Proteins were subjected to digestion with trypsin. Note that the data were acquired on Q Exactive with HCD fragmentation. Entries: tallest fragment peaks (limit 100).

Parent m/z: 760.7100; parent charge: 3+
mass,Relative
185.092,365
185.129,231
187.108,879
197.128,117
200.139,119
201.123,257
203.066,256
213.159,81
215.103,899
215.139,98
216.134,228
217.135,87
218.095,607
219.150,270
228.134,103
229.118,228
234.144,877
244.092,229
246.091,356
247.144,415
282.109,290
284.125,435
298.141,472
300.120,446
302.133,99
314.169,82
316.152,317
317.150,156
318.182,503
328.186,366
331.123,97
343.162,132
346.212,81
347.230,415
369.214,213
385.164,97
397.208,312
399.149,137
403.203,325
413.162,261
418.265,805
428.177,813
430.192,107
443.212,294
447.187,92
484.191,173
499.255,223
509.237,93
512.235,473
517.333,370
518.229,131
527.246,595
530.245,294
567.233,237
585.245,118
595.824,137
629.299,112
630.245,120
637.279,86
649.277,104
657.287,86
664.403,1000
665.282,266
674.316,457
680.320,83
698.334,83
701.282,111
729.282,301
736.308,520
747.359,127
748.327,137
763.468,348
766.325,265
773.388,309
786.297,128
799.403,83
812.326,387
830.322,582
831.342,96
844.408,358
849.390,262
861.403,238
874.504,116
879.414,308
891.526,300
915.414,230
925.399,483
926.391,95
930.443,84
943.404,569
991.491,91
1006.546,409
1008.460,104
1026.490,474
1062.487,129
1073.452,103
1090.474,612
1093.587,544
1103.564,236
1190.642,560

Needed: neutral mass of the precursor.
Result 2279.108 Da; calc: (m/z − 1.00728) × 3.

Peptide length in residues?
21 residues.

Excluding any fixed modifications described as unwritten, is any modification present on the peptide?
Yes; oxidation on M5.

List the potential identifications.
NMAGM[Oxidation]HATLFPSDQVFVALSK
Confidence: high, 98%

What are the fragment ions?
y6 at 664.40, y2 at 234.14, internal-PSDQ at 428.18, y4 at 418.27, b10 at 1090.47, a2 at 218.10, internal-PSDQV at 527.25, b8 at 830.32, b9 at 943.40, y11 at 1190.64, y10 at 1093.59, internal-FVA at 318.18, b9-H2O at 925.40, internal-PSDQVF at 674.32, internal-PSD at 300.12, y3 at 347.23, y9 at 1006.55, b8-H2O at 812.33, y5 at 517.33, b2 at 246.09, y7 at 763.47, b9-CH4SO at 879.41, b7 at 729.28, y8 at 891.53, internal-PSD-H2O at 282.11, b7-CH4SO at 665.28, b8-CH4SO at 766.33, internal-AGM[Oxidation]H at 413.16, y4-NH3^2 at 201.12, a9 at 915.41, y2-H2O at 216.13, y11^2 at 595.82, internal-DQV at 343.16, a10 at 1062.49, y8-NH3 at 874.50, a7 at 701.28, internal-SDQV at 430.19, b10-NH3 at 1073.45, internal-SDQ at 331.12, b9-NH3 at 926.39, internal-FPSD at 447.19, internal-VFV at 346.21

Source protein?
GTP-binding protein (LMXM_08_29_2200, E9ALK3), residues 390 to 410.

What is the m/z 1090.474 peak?
What appears at m/z 1090.474 is b10, namely the first 10 residues (NMAGMHATLF), charge 1+.